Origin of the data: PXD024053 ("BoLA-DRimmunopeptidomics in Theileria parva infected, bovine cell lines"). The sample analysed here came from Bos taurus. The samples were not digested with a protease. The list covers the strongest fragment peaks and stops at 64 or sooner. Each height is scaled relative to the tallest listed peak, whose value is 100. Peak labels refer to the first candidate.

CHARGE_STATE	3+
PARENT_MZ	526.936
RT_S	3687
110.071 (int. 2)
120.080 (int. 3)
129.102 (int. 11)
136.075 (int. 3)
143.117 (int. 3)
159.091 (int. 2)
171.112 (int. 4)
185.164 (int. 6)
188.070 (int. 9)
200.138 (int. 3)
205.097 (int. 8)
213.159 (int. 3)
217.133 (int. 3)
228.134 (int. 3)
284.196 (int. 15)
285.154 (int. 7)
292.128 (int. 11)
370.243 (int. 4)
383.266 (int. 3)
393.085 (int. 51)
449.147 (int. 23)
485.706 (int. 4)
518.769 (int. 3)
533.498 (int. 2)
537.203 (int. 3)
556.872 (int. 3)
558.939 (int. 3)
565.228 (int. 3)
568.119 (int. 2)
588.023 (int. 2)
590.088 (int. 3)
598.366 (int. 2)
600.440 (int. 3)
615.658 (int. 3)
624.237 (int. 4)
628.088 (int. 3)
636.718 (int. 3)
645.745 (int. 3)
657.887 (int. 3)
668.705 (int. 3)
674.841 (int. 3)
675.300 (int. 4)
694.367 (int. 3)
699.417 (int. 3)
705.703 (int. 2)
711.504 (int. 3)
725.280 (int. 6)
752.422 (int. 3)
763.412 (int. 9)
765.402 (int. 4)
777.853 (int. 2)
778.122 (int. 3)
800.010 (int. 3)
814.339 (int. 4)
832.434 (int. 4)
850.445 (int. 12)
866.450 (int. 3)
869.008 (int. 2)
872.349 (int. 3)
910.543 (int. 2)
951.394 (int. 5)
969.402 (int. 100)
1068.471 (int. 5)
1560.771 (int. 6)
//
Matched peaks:
m/z 537.203: y4
m/z 624.237: y5 +S
m/z 725.280: y6 +T
m/z 872.349: y7 +F
m/z 969.402: y8 +P
m/z 1068.471: y9 +V
m/z 228.134: b3 +GGI
m/z 285.154: b4 +G
m/z 951.394: y8-H2O
m/z 200.138: a3
m/z 284.196: int. IGI
m/z 383.266: int. GILV
m/z 110.071: imm(H)
m/z 120.080: imm(F)
Hits: {"GGIGILVPFTSHEDH": 0.99}
Explained intensity: 38% | Backbone bonds with an ion: 8 of 14 | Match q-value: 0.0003 | Organism: Bos taurus | Neutral mass: 1577.786 Da | Residues whose order the peaks leave open: G1-I3, H12-H15